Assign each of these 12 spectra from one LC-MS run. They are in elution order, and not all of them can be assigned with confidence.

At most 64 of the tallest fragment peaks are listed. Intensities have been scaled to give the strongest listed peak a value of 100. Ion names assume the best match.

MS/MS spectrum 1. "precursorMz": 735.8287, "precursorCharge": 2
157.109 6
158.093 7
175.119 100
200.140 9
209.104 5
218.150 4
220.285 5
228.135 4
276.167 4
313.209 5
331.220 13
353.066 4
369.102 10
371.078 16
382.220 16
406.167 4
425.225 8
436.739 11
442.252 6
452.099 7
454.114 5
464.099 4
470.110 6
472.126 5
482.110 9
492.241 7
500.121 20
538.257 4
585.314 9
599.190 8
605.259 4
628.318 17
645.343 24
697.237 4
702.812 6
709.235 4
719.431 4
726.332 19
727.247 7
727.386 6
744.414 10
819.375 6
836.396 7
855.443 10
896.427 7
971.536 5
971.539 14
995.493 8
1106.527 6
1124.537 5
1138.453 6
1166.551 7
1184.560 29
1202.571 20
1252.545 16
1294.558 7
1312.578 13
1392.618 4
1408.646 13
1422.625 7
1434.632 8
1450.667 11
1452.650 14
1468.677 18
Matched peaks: y1 +R 175.119, y2 +R 331.220, y5 +GQE 645.343, y6 +V 744.414, y7++ +Q 436.739, y8 +V 971.539, y9 +E(+23.96) 1124.537, b5 500.121, b6 +V 599.190, b7 +Q 727.247, y1-H2O 157.109, y1-NH3 158.093, y2-H2O 313.209, y3-H2O 442.252, y5-NH3 628.318, y6-NH3 727.386, y7-NH3 855.443, y9-H2O 1106.527, b5-H2O 482.110, b7-H2O 709.235, a5 472.126, VQ-CO internal 200.140, VQ internal 228.135
Putative peptide: SGSDEVQVGQERR with an aluminium ion in place of three protons (+23.958 Da) (unlocalised)
Match probability: 0.90
Organism: Equus caballus

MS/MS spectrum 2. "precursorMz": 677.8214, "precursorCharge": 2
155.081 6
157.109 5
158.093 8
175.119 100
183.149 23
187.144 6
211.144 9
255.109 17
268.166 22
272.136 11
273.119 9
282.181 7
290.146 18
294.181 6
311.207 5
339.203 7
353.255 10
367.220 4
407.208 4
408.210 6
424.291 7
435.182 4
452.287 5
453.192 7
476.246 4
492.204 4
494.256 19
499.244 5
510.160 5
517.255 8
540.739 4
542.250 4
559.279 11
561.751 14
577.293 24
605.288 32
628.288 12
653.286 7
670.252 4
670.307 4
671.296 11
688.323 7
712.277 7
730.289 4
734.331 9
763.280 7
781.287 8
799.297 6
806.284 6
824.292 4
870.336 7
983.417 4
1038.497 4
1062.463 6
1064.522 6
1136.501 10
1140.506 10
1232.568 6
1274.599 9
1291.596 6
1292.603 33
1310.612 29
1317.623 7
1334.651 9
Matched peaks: y1 +R 175.119, y2 +D 290.146, y4 +MR 577.293, y5 +E(+23.96) 730.289, y9 1140.506, y1-H2O 157.109, y1-NH3 158.093, y2-H2O 272.136, y2-NH3 273.119, y4-H2O 559.279, y5-H2O 712.277, y9-H2O++ 561.751, b3-H2O 294.181, a2 187.144, PLA internal 282.181
Putative peptide: LTPLAEEMRDR and an aluminium ion in place of three protons (+23.958 Da), position not fixed by the fragments
Match probability: 0.90
Organism: Equus caballus

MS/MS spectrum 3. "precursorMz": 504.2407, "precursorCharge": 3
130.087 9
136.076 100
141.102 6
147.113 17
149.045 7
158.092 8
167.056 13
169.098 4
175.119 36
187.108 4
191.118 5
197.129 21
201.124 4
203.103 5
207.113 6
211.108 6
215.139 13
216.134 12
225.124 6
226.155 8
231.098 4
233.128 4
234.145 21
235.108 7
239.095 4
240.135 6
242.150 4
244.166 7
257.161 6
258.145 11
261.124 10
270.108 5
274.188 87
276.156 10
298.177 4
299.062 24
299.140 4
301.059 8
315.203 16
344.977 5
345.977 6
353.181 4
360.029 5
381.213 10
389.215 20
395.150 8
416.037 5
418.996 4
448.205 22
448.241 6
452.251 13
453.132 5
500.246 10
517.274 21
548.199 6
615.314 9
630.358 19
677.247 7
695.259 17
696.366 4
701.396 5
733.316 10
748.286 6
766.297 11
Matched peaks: y1 +R 175.119, y2 +V 274.188, y3 +D 389.215, y4 +Q 517.274, y5 +L 630.358, y6 +A 701.396, b3 +E(+23.96)LQ 395.150, y1-NH3 158.092, y2-NH3 257.161, y4-NH3 500.246, a2 239.095
Putative peptide: ELQETNAALQDVR plus an aluminium ion in place of three protons (+23.958 Da), site not determined
Match probability: 0.90
Organism: Equus caballus

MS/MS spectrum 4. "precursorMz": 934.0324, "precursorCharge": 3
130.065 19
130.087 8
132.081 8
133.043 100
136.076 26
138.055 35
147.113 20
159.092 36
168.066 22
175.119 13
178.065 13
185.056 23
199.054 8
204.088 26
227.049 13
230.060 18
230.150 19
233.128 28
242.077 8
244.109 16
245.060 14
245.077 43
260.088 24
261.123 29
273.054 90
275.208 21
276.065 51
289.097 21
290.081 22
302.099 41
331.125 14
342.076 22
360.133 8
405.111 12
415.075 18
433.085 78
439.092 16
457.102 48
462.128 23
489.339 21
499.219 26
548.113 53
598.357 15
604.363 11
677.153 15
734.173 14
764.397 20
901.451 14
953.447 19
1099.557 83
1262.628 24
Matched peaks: y1 +K 147.113, y2 +K 275.208, y4 +LT 489.339, y5 +D 604.363, y6 +C(+57.02) 764.397, y7 +H 901.451, y9 +PT 1099.557, y10 +Y 1262.628, b2 +C(+39.99)E 273.054, b3 +C(+57.02) 433.085, b4 +D 548.113, b5 +E 677.153, b6 +G 734.173, y1-NH3 130.087, b3-H2O 415.075, a2 245.060, TK internal 230.150, YP-CO internal 233.128, SGD-H2O internal 242.077, GW internal 244.109, DE internal 245.077, SGD internal 260.088, YP internal 261.123, C(+57.02)D internal 276.065, C(+57.02)Q internal 289.097, EC(+57.02) internal 290.081, DEG internal 302.099, SGDA internal 331.125, AC(+57.02)Q internal 360.133, C(+57.02)DEG internal 462.128, imm(C(cam)) 133.043, imm(Y) 136.076, imm(W) 159.092
Putative peptide: C(+39.99)EC(+57.02)DEGWSGDAC(+57.02)QYPTHC(+57.02)DLTKK
Match probability: 0.75

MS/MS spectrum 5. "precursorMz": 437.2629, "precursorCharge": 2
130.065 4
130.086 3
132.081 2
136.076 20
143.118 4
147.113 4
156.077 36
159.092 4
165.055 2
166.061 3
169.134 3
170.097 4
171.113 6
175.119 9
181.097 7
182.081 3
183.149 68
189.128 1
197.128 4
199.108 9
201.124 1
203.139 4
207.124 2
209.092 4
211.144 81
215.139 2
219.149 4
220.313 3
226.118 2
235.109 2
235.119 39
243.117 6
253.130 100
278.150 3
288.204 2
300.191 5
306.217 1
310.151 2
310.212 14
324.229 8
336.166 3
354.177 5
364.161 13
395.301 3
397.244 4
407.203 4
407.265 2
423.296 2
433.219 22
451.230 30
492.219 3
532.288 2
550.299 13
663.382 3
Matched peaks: y1 +H 156.077, y2 +P 253.130, y3 +T 354.177, y4 +P 451.230, y4++ 226.118, y5 +V 550.299, y6 +L 663.382, b2 +LP 211.144, b3 +L 324.229, b4 +V 423.296, y2-H2O 235.119, y3-H2O 336.166, y4-H2O 433.219, y5-H2O 532.288, b3-H2O 306.217, a2 183.149, a4 395.301, VP-CO internal 169.134, PT-CO internal 171.113, PT-H2O internal 181.097, VP internal 197.128, PT internal 199.108, PLV internal 310.212, PLVP internal 407.265
Putative peptide: LPLVPTPH
Match probability: 0.99
PTMs: none
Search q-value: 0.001
Organism: Equus caballus

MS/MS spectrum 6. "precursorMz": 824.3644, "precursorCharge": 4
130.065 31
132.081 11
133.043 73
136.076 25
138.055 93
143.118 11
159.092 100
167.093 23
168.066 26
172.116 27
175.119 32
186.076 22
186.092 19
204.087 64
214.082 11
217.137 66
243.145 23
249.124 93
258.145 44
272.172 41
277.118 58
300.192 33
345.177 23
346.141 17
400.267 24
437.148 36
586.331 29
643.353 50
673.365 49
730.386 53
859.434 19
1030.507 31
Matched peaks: -
Putative peptide: unidentified

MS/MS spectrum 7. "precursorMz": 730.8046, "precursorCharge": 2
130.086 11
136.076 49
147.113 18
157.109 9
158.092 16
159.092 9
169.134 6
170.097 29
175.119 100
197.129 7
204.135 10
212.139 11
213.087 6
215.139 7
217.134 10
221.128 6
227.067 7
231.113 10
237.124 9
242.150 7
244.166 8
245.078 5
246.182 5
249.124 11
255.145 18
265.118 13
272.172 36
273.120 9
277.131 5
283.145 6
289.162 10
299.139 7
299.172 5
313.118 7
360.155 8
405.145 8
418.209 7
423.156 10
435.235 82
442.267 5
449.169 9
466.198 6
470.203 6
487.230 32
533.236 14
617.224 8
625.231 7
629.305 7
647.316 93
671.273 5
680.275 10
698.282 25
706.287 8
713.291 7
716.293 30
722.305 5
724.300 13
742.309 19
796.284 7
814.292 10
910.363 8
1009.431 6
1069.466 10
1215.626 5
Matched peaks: y1 +R 175.119, y2 +P 272.172, y3 +Y 435.235, y5 +PD 647.316, y9 1069.466, b4 449.169, b7 +VLD(+37.95) 814.292, y1-H2O 157.109, y1-NH3 158.092, y2-NH3 255.145, y3-NH3 418.209, y4-NH3 533.236, y5-H2O 629.305, b7-H2O 796.284, a2 249.124, PD internal 213.087, ED-H2O internal 227.067, ED internal 245.078, GVLD(+37.95) internal 423.156, imm(Y) 136.076
Putative peptide: FEDGVLDPDYPR plus a calcium ion in place of two protons (+37.947 Da), site not determined
Match probability: 0.90
Organism: Equus caballus

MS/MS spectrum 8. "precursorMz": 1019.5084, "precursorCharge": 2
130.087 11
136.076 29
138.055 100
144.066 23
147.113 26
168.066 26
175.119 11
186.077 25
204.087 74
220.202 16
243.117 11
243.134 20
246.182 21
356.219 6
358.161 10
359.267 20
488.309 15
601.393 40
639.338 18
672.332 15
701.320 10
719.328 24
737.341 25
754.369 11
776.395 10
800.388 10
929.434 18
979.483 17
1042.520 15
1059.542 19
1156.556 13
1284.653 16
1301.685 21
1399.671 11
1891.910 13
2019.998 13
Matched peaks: y1 +K 147.113, y2 +V 246.182, y3 +L 359.267, y5 +LE(+37.95) 639.338, y6 +D 754.369, b6 672.332, b7 +Q 800.388, b8 +E 929.434, b9 +L 1042.520, b10 +N 1156.556, b11 +K 1284.653, b12 +D 1399.671, b16 1891.910, y1-NH3 130.087, y6-NH3 737.341, y8-NH3 979.483
Putative peptide: DTEGLRQELNKDLELVK with a calcium ion in place of two protons (+37.947 Da) (unlocalised)
Match probability: 0.90
Organism: Equus caballus

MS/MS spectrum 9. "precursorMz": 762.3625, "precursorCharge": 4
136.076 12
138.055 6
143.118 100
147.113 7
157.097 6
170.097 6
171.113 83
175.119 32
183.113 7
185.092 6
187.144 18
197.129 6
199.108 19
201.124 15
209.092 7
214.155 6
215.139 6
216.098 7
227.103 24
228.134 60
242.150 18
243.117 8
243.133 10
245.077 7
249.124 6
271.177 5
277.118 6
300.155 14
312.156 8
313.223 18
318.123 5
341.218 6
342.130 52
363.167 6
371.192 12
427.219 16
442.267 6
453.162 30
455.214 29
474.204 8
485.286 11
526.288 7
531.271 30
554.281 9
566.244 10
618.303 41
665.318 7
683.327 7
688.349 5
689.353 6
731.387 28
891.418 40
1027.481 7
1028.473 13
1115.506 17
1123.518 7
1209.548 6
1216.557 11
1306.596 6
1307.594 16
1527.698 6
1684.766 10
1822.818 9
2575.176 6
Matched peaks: y1 +R 175.119, y4 +PVC(+57.02) 531.271, y5 +S 618.303, y6 +I 731.387, y7 +C(+57.02) 891.418, y8 +H 1028.473, y9 +S 1115.506, y10 +T 1216.557, y14 1684.766, y22 2575.176, b2 +VA 171.113, b3 +G 228.134, b4 +L 341.218, y2-NH3 318.123, a2 143.118, a4 313.223, SP-CO internal 157.097, IS-H2O internal 183.113, SP internal 185.092, PV internal 197.129, EP-CO internal 199.108, IS internal 201.124, EP-H2O internal 209.092, LE-CO internal 215.139, EP internal 227.103, AGL internal 242.150, LE internal 243.133, ED internal 245.077, TF internal 249.124, GLE internal 300.155, PED internal 342.130, AGLE internal 371.192, PEDL internal 455.214, PEDLV internal 554.281, PEDLVE internal 683.327, imm(Y) 136.076
Putative peptide: VAGLEPEDLVEAHGTFYTSHC(+57.02)ISPVC(+57.02)R via the M+2 peak
Match probability: 0.99
PTMs: carbamidomethylation on C21 and carbamidomethylation on C26
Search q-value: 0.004
Organism: Equus caballus

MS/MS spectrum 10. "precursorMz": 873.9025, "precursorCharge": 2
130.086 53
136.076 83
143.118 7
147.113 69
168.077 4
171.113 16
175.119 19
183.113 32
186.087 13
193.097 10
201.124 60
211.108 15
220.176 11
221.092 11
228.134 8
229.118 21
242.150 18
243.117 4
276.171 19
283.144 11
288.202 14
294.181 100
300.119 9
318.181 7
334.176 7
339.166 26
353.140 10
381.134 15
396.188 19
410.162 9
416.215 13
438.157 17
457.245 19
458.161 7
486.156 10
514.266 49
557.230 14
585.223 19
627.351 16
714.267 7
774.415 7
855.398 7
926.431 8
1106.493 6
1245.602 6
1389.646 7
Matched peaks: y1 +K 147.113, y2 +F 294.181, y3 +Y 457.245, y4 +G 514.266, y5 +L 627.351, y6 +F 774.415, b3 +E(+23.96)VQ 381.134, b4 +G 438.157, b5 +F 585.223, b6 +E 714.267, y1-NH3 130.086, y2-H2O 276.171, a3 353.140, a4 410.162, a5 557.230, LG-CO internal 143.118, LG internal 171.113, QG internal 186.087, GY-CO internal 193.097, GY internal 221.092, VQ internal 228.134, FLG internal 318.181, LGY internal 334.176, imm(Y) 136.076
Putative peptide: EVQGFESATFLGYFK + an aluminium ion in place of three protons (+23.958 Da) (site open)
Match probability: 0.90

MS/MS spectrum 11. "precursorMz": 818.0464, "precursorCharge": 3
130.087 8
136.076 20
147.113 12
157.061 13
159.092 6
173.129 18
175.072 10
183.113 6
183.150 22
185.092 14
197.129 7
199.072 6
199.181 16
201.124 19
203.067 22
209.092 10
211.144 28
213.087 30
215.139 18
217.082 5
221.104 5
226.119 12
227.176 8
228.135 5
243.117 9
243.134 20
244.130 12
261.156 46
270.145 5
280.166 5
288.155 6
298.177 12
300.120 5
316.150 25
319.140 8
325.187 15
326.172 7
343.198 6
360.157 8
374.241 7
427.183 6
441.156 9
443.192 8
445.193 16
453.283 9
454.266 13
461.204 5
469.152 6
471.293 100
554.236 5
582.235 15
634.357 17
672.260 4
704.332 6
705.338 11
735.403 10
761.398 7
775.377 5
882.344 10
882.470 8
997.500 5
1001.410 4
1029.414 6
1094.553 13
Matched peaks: y1 +K 147.113, y2 +N 261.156, y3 +L 374.241, y4 +P 471.293, y5 +Y 634.357, y6 +T 735.403, y7 +F 882.470, y8 +D 997.500, y9 +P 1094.553, b2 +SD 203.067, b3 +I 316.150, b4 +E(+23.96) 469.152, b5 +I 582.235, b8 +ENG 882.344, b9 +F 1029.414, y1-NH3 130.087, y2-NH3 244.130, y4-H2O 453.283, y4-NH3 454.266, a2 175.072, a3 288.155, a4 441.156, a9 1001.410, IS-CO internal 173.129, IS-H2O internal 183.113, PL-CO internal 183.150, PD-CO internal 185.092, SE-H2O internal 199.072, IS internal 201.124, PL internal 211.144, PD internal 213.087, IE-CO internal 215.139, SE internal 217.082, LN internal 228.135, IE internal 243.134, NGF internal 319.140, PLN internal 325.187, PDF internal 360.157, PDFT internal 461.204, imm(Y) 136.076
Putative peptide: SDIEIENGFISEPDFTYPLNK plus an aluminium ion in place of three protons (+23.958 Da), site not determined
Match probability: 0.90
Organism: Equus caballus

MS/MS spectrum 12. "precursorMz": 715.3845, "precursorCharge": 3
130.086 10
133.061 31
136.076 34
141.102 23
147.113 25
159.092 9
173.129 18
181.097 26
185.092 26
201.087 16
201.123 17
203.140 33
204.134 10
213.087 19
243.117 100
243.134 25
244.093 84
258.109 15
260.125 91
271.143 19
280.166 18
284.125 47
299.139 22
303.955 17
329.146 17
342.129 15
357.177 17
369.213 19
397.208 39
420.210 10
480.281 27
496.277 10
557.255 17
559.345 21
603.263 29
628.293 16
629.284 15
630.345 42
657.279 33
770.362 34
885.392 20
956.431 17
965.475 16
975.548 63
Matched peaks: y1 +K 147.113, y4 +FSV 480.281, y9 975.548, b2 +DQ 244.093, b3 +L 357.177, b5 +EA 557.255, b6 +A 628.293, b8 +QE 885.392, b9 +A 956.431, y1-NH3 130.086, PAD internal 284.125, AQE internal 329.146, LPAD internal 397.208, PADIV internal 496.277
Putative peptide: DQLEAAQEAVLPADIVFSVK via the M+1 peak
Match probability: 0.90
PTMs: none
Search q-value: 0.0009
Organism: Equus caballus

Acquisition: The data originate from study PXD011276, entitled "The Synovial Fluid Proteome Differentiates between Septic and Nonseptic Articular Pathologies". Material from Equus caballus was analysed. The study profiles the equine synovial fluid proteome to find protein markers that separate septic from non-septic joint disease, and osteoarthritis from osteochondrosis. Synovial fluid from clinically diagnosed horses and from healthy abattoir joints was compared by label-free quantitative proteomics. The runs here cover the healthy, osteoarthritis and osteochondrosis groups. Experimental condition: material: synovial fluid; health: healthy; collection: post mortem, abattoir; extract: ProteoMiner low-abundance protein enrichment, on-bead tryptic digest. The sample was digested using trypsin. Note that the instrument was Q Exactive.